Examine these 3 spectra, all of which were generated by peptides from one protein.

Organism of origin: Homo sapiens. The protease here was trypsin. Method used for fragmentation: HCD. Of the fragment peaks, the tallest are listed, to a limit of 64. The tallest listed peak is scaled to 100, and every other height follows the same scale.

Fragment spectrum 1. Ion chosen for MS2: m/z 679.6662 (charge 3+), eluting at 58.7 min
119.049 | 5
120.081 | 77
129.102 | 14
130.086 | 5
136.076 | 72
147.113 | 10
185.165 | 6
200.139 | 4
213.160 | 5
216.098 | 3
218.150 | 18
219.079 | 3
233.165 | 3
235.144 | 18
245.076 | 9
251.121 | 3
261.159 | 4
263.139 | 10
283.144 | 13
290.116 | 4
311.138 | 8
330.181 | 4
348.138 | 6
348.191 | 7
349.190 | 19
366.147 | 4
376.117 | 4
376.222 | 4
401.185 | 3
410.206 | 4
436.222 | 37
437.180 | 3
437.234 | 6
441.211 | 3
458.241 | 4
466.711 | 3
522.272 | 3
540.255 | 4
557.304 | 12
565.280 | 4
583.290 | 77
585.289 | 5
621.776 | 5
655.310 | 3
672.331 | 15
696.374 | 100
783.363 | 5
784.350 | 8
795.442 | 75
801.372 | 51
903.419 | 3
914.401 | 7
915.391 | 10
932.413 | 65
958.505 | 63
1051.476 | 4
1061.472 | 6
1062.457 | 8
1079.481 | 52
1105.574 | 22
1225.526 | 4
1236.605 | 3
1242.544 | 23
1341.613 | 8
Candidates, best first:
1. KNTNVDEMFYVLFSMAK	0.99
Peak identities:
119.049 | 5 "unassigned"
120.081 | 77 "immonium F"
129.102 | 14 "y1-18"
130.086 | 5 "y1-17"
136.076 | 72 "immonium Y"
147.113 | 10 "y1"
185.165 | 6 "internal VL-28"
200.139 | 4 "y2-18"
213.160 | 5 "internal VL"
216.098 | 3 "internal NT"
218.150 | 18 "y2"
219.079 | 3 "internal SM"
233.165 | 3 "internal LF-28"
235.144 | 18 "internal YV-28"
245.076 | 9 "internal DE"
251.121 | 3 "unassigned"
261.159 | 4 "internal LF"
263.139 | 10 "internal YV"
283.144 | 13 "y5-18^2"
290.116 | 4 "internal SMA"
311.138 | 8 "internal FY"
330.181 | 4 "internal LFS-18"
348.138 | 6 "internal FSM-18"
348.191 | 7 "internal LFS"
349.190 | 19 "y3"
366.147 | 4 "internal FSM"
376.117 | 4 "internal DEM"
376.222 | 4 "internal YVL"
401.185 | 3 "b7^2"
410.206 | 4 "internal FYV"
436.222 | 37 "y4"
437.180 | 3 "unassigned"
437.234 | 6 "unassigned"
441.211 | 3 "b4-17"
458.241 | 4 "unassigned"
466.711 | 3 "b8^2"
522.272 | 3 "unassigned"
540.255 | 4 "unassigned"
557.304 | 12 "b5"
565.280 | 4 "y5-18"
583.290 | 77 "y5"
585.289 | 5 "unassigned"
621.776 | 5 "b10^2"
655.310 | 3 "b6-17"
672.331 | 15 "b6"
696.374 | 100 "y6"
783.363 | 5 "b7-18"
784.350 | 8 "b7-17"
795.442 | 75 "y7"
801.372 | 51 "b7"
903.419 | 3 "unassigned"
914.401 | 7 "b8-18"
915.391 | 10 "b8-17"
932.413 | 65 "b8"
958.505 | 63 "y8"
1051.476 | 4 "unassigned"
1061.472 | 6 "b9-18"
1062.457 | 8 "b9-17"
1079.481 | 52 "b9"
1105.574 | 22 "y9"
1225.526 | 4 "b10-17"
1236.605 | 3 "y10"
1242.544 | 23 "b10"
1341.613 | 8 "b11"

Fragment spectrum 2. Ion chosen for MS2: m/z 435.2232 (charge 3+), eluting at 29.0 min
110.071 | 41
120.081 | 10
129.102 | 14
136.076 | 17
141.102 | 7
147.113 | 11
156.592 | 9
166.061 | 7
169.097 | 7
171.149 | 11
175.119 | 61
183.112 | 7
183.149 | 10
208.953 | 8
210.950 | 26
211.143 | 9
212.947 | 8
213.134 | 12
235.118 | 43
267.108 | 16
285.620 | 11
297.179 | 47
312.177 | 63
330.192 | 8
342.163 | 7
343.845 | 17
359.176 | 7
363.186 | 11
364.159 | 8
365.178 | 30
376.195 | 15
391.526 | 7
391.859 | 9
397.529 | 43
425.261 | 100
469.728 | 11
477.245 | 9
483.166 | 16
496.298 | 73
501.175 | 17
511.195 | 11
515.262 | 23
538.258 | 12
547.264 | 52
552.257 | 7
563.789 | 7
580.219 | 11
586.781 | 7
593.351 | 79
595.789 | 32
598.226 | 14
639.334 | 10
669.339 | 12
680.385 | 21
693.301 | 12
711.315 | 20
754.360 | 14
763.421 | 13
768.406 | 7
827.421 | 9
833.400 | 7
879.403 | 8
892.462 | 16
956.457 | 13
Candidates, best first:
1. LPHEM(+15.99)SPALHR	0.99
Peak identities:
110.071 | 41 "immonium H"
120.081 | 10 "unassigned"
129.102 | 14 "unassigned"
136.076 | 17 "unassigned"
141.102 | 7 "internal PA-28"
147.113 | 11 "unassigned"
156.592 | 9 "y2^2"
166.061 | 7 "unassigned"
169.097 | 7 "internal PA"
171.149 | 11 "unassigned"
175.119 | 61 "y1"
183.112 | 7 "unassigned"
183.149 | 10 "a2"
208.953 | 8 "unassigned"
210.950 | 26 "unassigned"
211.143 | 9 "b2"
212.947 | 8 "unassigned"
213.134 | 12 "y3^2"
235.118 | 43 "internal PH"
267.108 | 16 "internal HE"
285.620 | 11 "unassigned"
297.179 | 47 "y5^2"
312.177 | 63 "y2"
330.192 | 8 "b3-18"
342.163 | 7 "unassigned"
343.845 | 17 "unassigned"
359.176 | 7 "unassigned"
363.186 | 11 "unassigned"
364.159 | 8 "internal PHE"
365.178 | 30 "y9^3"
376.195 | 15 "unassigned"
391.526 | 7 "unassigned"
391.859 | 9 "unassigned"
397.529 | 43 "y10^3"
425.261 | 100 "y3"
469.728 | 11 "y8-18^2"
477.245 | 9 "b4"
483.166 | 16 "unassigned"
496.298 | 73 "y4"
501.175 | 17 "internal HEM(+15.99)S"
511.195 | 11 "internal PHEM(+15.99)"
515.262 | 23 "y9-64^2"
538.258 | 12 "y9-18^2"
547.264 | 52 "y9^2"
552.257 | 7 "unassigned"
563.789 | 7 "y10-64^2"
580.219 | 11 "unassigned"
586.781 | 7 "y10-18^2"
593.351 | 79 "y5"
595.789 | 32 "y10^2"
598.226 | 14 "internal PHEM(+15.99)S"
639.334 | 10 "unassigned"
669.339 | 12 "unassigned"
680.385 | 21 "y6"
693.301 | 12 "b6-18"
711.315 | 20 "b6"
754.360 | 14 "unassigned"
763.421 | 13 "y7-64"
768.406 | 7 "unassigned"
827.421 | 9 "y7"
833.400 | 7 "unassigned"
879.403 | 8 "b8"
892.462 | 16 "y8-64"
956.457 | 13 "y8"

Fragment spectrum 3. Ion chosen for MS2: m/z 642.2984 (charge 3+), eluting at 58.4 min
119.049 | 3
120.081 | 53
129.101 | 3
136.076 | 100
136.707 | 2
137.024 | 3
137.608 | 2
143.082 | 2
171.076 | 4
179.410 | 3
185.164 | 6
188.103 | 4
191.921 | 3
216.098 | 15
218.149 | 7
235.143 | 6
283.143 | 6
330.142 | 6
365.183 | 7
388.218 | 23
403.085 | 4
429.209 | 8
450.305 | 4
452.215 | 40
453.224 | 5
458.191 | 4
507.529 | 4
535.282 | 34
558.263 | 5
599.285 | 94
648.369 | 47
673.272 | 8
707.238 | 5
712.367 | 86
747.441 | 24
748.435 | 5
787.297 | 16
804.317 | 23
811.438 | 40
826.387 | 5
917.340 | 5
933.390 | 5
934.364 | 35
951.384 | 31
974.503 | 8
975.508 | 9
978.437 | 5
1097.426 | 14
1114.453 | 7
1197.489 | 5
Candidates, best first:
1. NTNVDEMFYVLFSM(+15.99)AK	0.99
Peak identities:
119.049 | 3 "unassigned"
120.081 | 53 "immonium F"
129.101 | 3 "y1-18"
136.076 | 100 "immonium Y"
136.707 | 2 "unassigned"
137.024 | 3 "unassigned"
137.608 | 2 "unassigned"
143.082 | 2 "unassigned"
171.076 | 4 "unassigned"
179.410 | 3 "unassigned"
185.164 | 6 "unassigned"
188.103 | 4 "a2"
191.921 | 3 "unassigned"
216.098 | 15 "b2"
218.149 | 7 "y2"
235.143 | 6 "unassigned"
283.143 | 6 "unassigned"
330.142 | 6 "b3"
365.183 | 7 "y3"
388.218 | 23 "y4-64"
403.085 | 4 "unassigned"
429.209 | 8 "b4"
450.305 | 4 "unassigned"
452.215 | 40 "y4"
453.224 | 5 "unassigned"
458.191 | 4 "internal NVDE"
507.529 | 4 "unassigned"
535.282 | 34 "unassigned"
558.263 | 5 "unassigned"
599.285 | 94 "y5"
648.369 | 47 "y6-64"
673.272 | 8 "b6"
707.238 | 5 "unassigned"
712.367 | 86 "y6"
747.441 | 24 "y7-64"
748.435 | 5 "unassigned"
787.297 | 16 "b7-17"
804.317 | 23 "b7"
811.438 | 40 "y7"
826.387 | 5 "unassigned"
917.340 | 5 "unassigned"
933.390 | 5 "unassigned"
934.364 | 35 "b8-17"
951.384 | 31 "b8"
974.503 | 8 "y8"
975.508 | 9 "y8+i"
978.437 | 5 "unassigned"
1097.426 | 14 "b9-17"
1114.453 | 7 "b9"
1197.489 | 5 "unassigned"

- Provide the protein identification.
  GTP-binding protein Rhes (RASD2, Q96D21).

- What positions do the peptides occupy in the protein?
  KNTNVDEMFYVLFSMAK (175-191), NTNVDEMFYVLFSMAK (176-191), LPHEMSPALHR (192-202).

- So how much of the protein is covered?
  28 of 266 residues; coverage 11%.